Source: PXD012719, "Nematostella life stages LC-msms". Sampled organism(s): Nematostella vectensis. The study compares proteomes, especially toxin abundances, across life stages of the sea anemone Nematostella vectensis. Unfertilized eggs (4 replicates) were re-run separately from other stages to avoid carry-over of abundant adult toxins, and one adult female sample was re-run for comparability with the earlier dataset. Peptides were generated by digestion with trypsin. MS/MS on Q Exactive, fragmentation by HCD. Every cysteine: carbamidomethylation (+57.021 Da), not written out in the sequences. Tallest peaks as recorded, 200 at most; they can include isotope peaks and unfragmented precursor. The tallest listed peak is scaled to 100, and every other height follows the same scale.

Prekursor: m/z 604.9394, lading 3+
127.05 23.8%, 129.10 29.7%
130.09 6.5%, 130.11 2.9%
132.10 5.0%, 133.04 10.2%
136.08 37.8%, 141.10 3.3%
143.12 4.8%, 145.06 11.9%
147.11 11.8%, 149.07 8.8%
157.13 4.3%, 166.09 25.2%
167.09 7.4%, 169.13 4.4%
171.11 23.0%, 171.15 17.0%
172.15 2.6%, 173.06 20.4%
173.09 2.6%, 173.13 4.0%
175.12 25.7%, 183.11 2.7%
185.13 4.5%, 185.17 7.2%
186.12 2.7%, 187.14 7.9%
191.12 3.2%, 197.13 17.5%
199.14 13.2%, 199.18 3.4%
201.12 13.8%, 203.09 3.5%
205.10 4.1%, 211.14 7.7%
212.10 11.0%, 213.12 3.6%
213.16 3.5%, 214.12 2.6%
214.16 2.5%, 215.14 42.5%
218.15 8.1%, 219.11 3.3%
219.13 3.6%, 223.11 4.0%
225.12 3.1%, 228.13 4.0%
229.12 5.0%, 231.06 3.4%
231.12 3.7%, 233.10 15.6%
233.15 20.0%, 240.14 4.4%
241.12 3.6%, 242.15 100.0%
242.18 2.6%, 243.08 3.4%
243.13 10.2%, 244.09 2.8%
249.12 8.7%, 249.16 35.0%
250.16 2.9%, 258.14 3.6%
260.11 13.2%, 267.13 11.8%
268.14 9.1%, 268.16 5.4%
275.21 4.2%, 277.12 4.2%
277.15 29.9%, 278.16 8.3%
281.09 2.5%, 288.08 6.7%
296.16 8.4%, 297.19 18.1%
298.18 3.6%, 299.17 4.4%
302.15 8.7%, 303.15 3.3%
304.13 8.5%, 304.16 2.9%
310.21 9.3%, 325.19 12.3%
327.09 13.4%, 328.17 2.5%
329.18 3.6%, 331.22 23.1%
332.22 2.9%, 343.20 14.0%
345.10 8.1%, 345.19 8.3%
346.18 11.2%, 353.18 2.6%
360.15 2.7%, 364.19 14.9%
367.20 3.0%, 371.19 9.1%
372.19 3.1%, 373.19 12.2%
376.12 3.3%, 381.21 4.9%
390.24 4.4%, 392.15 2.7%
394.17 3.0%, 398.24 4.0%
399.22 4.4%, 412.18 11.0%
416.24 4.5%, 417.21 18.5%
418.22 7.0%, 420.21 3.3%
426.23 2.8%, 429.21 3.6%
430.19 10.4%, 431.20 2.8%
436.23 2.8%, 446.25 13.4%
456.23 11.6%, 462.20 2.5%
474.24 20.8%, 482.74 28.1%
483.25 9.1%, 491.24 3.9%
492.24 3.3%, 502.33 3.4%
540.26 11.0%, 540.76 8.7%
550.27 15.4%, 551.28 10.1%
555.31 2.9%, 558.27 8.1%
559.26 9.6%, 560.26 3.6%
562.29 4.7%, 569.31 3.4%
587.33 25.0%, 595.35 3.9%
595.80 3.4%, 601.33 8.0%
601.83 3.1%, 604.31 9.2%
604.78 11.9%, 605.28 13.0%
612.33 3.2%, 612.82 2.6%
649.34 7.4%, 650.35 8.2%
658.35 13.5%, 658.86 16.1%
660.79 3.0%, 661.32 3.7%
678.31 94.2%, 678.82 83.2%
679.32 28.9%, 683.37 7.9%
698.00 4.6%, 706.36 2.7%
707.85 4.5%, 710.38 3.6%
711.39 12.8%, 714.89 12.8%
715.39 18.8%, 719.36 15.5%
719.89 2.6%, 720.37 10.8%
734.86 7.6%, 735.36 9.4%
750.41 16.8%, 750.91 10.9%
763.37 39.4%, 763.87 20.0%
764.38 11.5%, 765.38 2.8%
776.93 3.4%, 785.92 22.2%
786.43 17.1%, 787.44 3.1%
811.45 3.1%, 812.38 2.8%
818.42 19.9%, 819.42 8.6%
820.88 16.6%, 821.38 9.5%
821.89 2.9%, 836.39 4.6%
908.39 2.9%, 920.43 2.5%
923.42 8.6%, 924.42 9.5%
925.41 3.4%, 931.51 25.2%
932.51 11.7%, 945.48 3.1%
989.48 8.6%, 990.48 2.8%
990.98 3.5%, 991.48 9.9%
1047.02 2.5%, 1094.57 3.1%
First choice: GDDGIFEDEFIEDRR (99%)
Mods: none | Chemical formula: C77H113N21O30 | Backbone bonds with an ion: 9 of 14 | From protein: Sorting nexin-3 (NEMVEDRAFT_v1g244464, A7SD93) | Protein positions: 111-125 | Organism: Nematostella vectensis | Precursor neutral mass: 1811.796 Da | Order taken from the database: G1-D2, F6-E7, E9-E12
Annotation: y1 175.12, y2 331.22, y3 446.25, y7²⁺ 482.74, y8²⁺ 540.26, y10²⁺ 678.31, y11²⁺ 734.86, y12²⁺ 763.37, y13²⁺ 820.88, b2 173.06, b3 288.08, b4 345.10, y6-NH3 818.42, y13-NH3²⁺ 812.38, b4-H2O 327.09, a2 145.06, internal FED 392.15, y2+i 332.22, y7²⁺+i 483.25, y8²⁺+i 540.76, y10²⁺+i 678.82, y10²⁺+2i 679.32, y11²⁺+i 735.36, y12²⁺+i 763.87, y12²⁺+2i 764.38, y6-NH3+i 819.42, y13²⁺+i 821.38